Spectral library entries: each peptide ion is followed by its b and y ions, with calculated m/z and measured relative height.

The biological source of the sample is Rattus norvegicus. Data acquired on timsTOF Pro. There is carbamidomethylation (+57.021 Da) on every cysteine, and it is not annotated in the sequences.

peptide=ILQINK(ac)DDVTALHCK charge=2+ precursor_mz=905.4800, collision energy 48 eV
m/z=355.234, relInt=50, label=b3; m/z=444.202, relInt=59, label=y3; m/z=557.286, relInt=100, label=y4; m/z=582.361, relInt=42, label=b5; m/z=628.324, relInt=31, label=y5;
m/z=729.371, relInt=41, label=y6; m/z=752.466, relInt=62, label=b6; m/z=828.440, relInt=39, label=y7; m/z=867.493, relInt=12, label=b7; m/z=943.467, relInt=39, label=y8;
m/z=1058.494, relInt=38, label=y9; m/z=1081.589, relInt=74, label=b9; m/z=1182.636, relInt=37, label=b10; m/z=1228.599, relInt=37, label=y10; m/z=1342.642, relInt=32, label=y11;
m/z=1455.726, relInt=8, label=y12

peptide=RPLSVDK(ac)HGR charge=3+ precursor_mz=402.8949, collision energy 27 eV
m/z=185.103, relInt=63, label=y3(2+); m/z=232.140, relInt=39, label=y2; m/z=270.156, relInt=53, label=y4(2+); m/z=327.670, relInt=61, label=y5(2+); m/z=367.245, relInt=39, label=b3;
m/z=369.199, relInt=74, label=y3; m/z=454.277, relInt=94, label=b4; m/z=488.272, relInt=34, label=b8(2+); m/z=516.783, relInt=43, label=b9(2+); m/z=539.305, relInt=36, label=y4;
m/z=553.346, relInt=57, label=b5; m/z=654.332, relInt=50, label=y5; m/z=668.373, relInt=100, label=b6; m/z=753.400, relInt=63, label=y6; m/z=838.478, relInt=27, label=b7;
m/z=840.432, relInt=42, label=y7; m/z=953.516, relInt=6, label=y8; m/z=1050.569, relInt=23, label=y9

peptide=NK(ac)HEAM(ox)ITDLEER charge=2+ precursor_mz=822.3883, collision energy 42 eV
m/z=285.156, relInt=70, label=b2; m/z=304.162, relInt=25, label=y2; m/z=422.215, relInt=52, label=b3; m/z=433.204, relInt=20, label=y3; m/z=546.288, relInt=100, label=y4;
m/z=551.257, relInt=47, label=b4; m/z=622.294, relInt=31, label=b5; m/z=661.315, relInt=31, label=y5; m/z=762.363, relInt=57, label=y6; m/z=769.330, relInt=18, label=b6;
m/z=875.447, relInt=25, label=y7; m/z=882.414, relInt=14, label=b7; m/z=983.461, relInt=14, label=b8; m/z=1022.482, relInt=7, label=y8; m/z=1093.519, relInt=20, label=y9;
m/z=1098.488, relInt=17, label=b9; m/z=1211.573, relInt=13, label=b10; m/z=1222.562, relInt=26, label=y10; m/z=1340.615, relInt=16, label=b11; m/z=1359.621, relInt=16, label=y11

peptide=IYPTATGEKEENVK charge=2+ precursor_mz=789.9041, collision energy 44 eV
m/z=277.155, relInt=78, label=b2; m/z=360.224, relInt=16, label=y3; m/z=618.309, relInt=100, label=y5; m/z=746.404, relInt=71, label=y6; m/z=833.404, relInt=46, label=b8;
m/z=875.447, relInt=45, label=y7; m/z=932.468, relInt=40, label=y8; m/z=1033.516, relInt=21, label=y9; m/z=1090.542, relInt=40, label=b10; m/z=1104.553, relInt=57, label=y10;
m/z=1205.601, relInt=53, label=y11; m/z=1302.654, relInt=50, label=y12

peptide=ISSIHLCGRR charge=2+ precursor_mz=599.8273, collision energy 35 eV
m/z=288.155, relInt=37, label=b3; m/z=401.239, relInt=34, label=b4; m/z=548.272, relInt=18, label=y4; m/z=798.415, relInt=100, label=y6; m/z=868.435, relInt=21, label=b8;
m/z=911.499, relInt=23, label=y7; m/z=998.531, relInt=32, label=y8; m/z=1085.563, relInt=35, label=y9

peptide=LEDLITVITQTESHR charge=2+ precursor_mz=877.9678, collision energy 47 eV
m/z=243.134, relInt=14, label=b2; m/z=312.178, relInt=9, label=y2; m/z=358.161, relInt=100, label=b3; m/z=399.210, relInt=16, label=y3; m/z=471.245, relInt=96, label=b4;
m/z=528.253, relInt=11, label=y4; m/z=584.329, relInt=41, label=b5; m/z=629.300, relInt=28, label=y5; m/z=685.377, relInt=29, label=b6; m/z=757.359, relInt=29, label=y6;
m/z=784.445, relInt=19, label=b7; m/z=858.406, relInt=72, label=y7; m/z=897.529, relInt=11, label=b8; m/z=971.490, relInt=88, label=y8; m/z=998.577, relInt=7, label=b9;
m/z=1070.559, relInt=42, label=y9; m/z=1171.607, relInt=65, label=y10; m/z=1284.691, relInt=19, label=y11; m/z=1356.726, relInt=11, label=b12; m/z=1397.775, relInt=8, label=y12;
m/z=1443.758, relInt=7, label=b13; m/z=1512.802, relInt=16, label=y13; m/z=1641.844, relInt=8, label=y14

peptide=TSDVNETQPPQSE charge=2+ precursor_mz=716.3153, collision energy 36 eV
m/z=189.087, relInt=35, label=b2; m/z=304.114, relInt=20, label=b3; m/z=460.204, relInt=28, label=y4; m/z=557.257, relInt=100, label=y5; m/z=646.268, relInt=24, label=b6;
m/z=685.315, relInt=13, label=y6; m/z=747.316, relInt=17, label=b7; m/z=786.363, relInt=9, label=y7; m/z=875.374, relInt=5, label=b8

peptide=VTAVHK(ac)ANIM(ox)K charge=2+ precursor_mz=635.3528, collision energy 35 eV
m/z=272.160, relInt=55, label=b3; m/z=294.148, relInt=74, label=y2; m/z=407.232, relInt=100, label=y3; m/z=508.288, relInt=43, label=b5; m/z=521.275, relInt=36, label=y4;
m/z=592.312, relInt=59, label=y5; m/z=678.393, relInt=84, label=b6; m/z=762.418, relInt=58, label=y6; m/z=863.473, relInt=55, label=b8; m/z=899.477, relInt=40, label=y7;
m/z=976.557, relInt=29, label=b9; m/z=998.545, relInt=59, label=y8; m/z=1069.582, relInt=38, label=y9; m/z=1170.630, relInt=45, label=y10

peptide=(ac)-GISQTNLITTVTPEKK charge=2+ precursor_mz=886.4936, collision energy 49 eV
m/z=275.208, relInt=100, label=y2; m/z=501.303, relInt=87, label=y4; m/z=602.351, relInt=61, label=y5; m/z=701.419, relInt=42, label=y6; m/z=802.467, relInt=53, label=y7;
m/z=903.515, relInt=75, label=y8; m/z=1016.599, relInt=30, label=y9; m/z=1129.683, relInt=52, label=y10; m/z=1243.726, relInt=36, label=y11; m/z=1344.773, relInt=28, label=y12;
m/z=1559.864, relInt=32, label=y14

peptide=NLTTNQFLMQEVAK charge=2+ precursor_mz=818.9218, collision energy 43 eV
m/z=329.182, relInt=53, label=b3; m/z=430.230, relInt=46, label=b4; m/z=446.261, relInt=100, label=y4; m/z=574.320, relInt=29, label=y5; m/z=672.331, relInt=76, label=b6;
m/z=705.360, relInt=60, label=y6; m/z=818.444, relInt=50, label=y7; m/z=819.400, relInt=66, label=b7; m/z=965.512, relInt=49, label=y8; m/z=1063.524, relInt=71, label=b9;
m/z=1093.571, relInt=51, label=y9; m/z=1207.614, relInt=31, label=y10; m/z=1308.662, relInt=32, label=y11; m/z=1409.709, relInt=25, label=y12

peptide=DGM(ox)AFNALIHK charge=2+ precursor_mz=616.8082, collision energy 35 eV
m/z=284.172, relInt=100, label=y2; m/z=320.091, relInt=41, label=b3; m/z=391.128, relInt=40, label=b4; m/z=397.256, relInt=47, label=y3; m/z=510.340, relInt=86, label=y4;
m/z=538.197, relInt=47, label=b5; m/z=581.377, relInt=25, label=y5; m/z=652.240, relInt=19, label=b6; m/z=695.420, relInt=70, label=y6; m/z=723.277, relInt=36, label=b7;
m/z=836.361, relInt=64, label=b8; m/z=842.488, relInt=46, label=y7; m/z=913.525, relInt=41, label=y8; m/z=949.445, relInt=16, label=b9; m/z=1086.504, relInt=6, label=b10

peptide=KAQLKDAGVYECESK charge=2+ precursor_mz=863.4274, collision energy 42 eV
m/z=328.198, relInt=68, label=b3; m/z=363.187, relInt=68, label=y3; m/z=441.282, relInt=38, label=b4; m/z=523.218, relInt=100, label=y4; m/z=652.261, relInt=39, label=y5;
m/z=815.324, relInt=73, label=y6; m/z=911.531, relInt=19, label=b9; m/z=971.414, relInt=61, label=y8; m/z=1042.451, relInt=25, label=y9; m/z=1157.478, relInt=53, label=y10;
m/z=1203.637, relInt=57, label=b11; m/z=1285.573, relInt=25, label=y11

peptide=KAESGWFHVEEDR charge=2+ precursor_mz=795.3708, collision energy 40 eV
m/z=290.146, relInt=49, label=y2; m/z=329.182, relInt=32, label=b3; m/z=548.231, relInt=100, label=y4; m/z=659.315, relInt=56, label=b6; m/z=784.358, relInt=8, label=y6;
m/z=806.383, relInt=45, label=b7; m/z=931.427, relInt=45, label=y7; m/z=943.442, relInt=41, label=b8; m/z=1042.510, relInt=8, label=b9; m/z=1171.553, relInt=34, label=b10;
m/z=1261.560, relInt=16, label=y10; m/z=1461.639, relInt=30, label=y12